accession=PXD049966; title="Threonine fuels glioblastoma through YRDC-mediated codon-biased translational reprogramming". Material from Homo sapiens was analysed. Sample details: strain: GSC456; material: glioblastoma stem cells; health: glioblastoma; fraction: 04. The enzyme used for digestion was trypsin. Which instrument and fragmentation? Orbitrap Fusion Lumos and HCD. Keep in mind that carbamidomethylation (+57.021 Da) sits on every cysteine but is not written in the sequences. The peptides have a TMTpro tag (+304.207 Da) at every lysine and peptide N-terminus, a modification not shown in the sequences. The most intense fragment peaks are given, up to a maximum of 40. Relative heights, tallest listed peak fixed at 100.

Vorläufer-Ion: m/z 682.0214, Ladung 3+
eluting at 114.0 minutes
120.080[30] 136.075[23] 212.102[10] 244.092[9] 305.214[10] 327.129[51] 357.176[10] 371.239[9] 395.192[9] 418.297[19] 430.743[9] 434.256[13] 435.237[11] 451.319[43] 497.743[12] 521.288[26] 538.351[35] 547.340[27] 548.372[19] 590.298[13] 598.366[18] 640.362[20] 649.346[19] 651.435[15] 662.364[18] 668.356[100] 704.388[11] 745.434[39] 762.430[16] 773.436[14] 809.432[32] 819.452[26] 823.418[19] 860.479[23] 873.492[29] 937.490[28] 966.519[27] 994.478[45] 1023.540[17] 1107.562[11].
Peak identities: 120.080 F immonium, 305.214 intact tag, 327.129 PND internal, 357.176 DLQ internal, 371.239 y3-64, 434.256 b1, 435.237 y3, 521.288 b2, 598.366 y5-64, 640.362 a3, 662.364 y5, 668.356 b3, 745.434 y6-64, 809.432 y6, 873.492 y7-64, 937.490 y7, 994.478 b6, 1107.562 b7
Top candidate: ESFPNDLQFNILM[Oxidation]R (99%)
Modifications: oxidation on M13; Molecular formula: C85[13C]7H143N21[15N]2O27S; Mass error: +0.2 ppm; Matched intensity: 55%; Cleavages seen: 8 of 13; Stretches of unproven order: P4-D6, N10-I11, L12-R14